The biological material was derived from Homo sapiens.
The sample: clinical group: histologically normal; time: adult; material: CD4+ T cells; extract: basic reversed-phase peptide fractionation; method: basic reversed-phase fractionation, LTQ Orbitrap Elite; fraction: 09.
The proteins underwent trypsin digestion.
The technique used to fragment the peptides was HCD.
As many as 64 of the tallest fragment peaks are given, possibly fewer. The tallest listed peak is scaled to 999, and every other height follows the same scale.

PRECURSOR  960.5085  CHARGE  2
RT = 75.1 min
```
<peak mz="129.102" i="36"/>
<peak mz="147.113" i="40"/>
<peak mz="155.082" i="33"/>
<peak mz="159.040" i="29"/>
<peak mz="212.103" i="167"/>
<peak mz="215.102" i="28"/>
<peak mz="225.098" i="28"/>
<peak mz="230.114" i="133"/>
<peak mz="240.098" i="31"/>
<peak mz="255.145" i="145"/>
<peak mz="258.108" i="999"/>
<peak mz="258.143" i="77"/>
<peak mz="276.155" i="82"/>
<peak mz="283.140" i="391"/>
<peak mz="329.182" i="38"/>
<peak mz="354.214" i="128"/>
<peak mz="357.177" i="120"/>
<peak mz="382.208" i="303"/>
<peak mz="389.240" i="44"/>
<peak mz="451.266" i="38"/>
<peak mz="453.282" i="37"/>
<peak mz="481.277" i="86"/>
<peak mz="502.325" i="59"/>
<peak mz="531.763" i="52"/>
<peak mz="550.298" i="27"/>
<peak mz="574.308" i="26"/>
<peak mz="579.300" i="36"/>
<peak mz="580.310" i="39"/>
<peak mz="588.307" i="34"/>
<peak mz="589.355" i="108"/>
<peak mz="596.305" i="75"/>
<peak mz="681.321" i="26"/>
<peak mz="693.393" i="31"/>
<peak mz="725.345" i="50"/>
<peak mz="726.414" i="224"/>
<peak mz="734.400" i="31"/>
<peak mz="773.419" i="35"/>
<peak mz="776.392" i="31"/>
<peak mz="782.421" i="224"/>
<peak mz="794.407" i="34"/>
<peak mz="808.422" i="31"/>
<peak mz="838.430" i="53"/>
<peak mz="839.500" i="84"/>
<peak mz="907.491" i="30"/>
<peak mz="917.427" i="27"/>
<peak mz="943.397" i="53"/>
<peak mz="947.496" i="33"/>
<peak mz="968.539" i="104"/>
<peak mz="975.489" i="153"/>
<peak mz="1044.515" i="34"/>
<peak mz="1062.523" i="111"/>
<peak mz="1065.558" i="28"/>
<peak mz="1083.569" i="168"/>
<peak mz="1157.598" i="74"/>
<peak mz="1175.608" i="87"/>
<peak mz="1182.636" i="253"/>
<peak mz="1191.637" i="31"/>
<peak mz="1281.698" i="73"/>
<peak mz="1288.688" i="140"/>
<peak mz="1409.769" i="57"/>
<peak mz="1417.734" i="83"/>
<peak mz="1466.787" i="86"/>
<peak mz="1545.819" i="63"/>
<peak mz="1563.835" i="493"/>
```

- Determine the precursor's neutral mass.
  From (m/z − 1.00728) × 2 we get 1919.002 Da.

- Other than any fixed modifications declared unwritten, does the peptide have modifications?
  Yes, the peptide is modified: carbamylation on the N-terminus.

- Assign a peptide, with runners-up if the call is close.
  * (carb)-DVVPGGAVVDEIHSLIEK (confidence 99%)

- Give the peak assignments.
  129.102 y1-H2O
147.113 y1
155.082 internal PG
159.040 b1
212.103 internal PGG
215.102 internal VD
225.098 internal HS
230.114 a2
240.098 b2-H2O
258.108 b2
258.143 y2-H2O
276.155 y2
283.140 internal PGGA
329.182 a3
357.177 b3
382.208 internal PGGAV
389.240 y3
451.266 internal IHSL
481.277 internal PGGAVV
502.325 y4
589.355 y5
726.414 y6
773.419 y15-H2O(2+)
782.421 y15(2+)
839.500 y7
968.539 y8
1065.558 y9-H2O
1083.569 y9
1182.636 y10
1281.698 y11
1409.769 y13
1466.787 y14
1545.819 y15-H2O
1563.835 y15

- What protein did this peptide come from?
  Interleukin-18 receptor 1 (IL18R1, Q13478), residues 418 to 435.

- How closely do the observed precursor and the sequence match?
  The m/z should be 960.5073 in theory, so the error is +1.3 ppm.

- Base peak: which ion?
  m/z 258.108: b2, the first 2 residues (DV), charge 1+.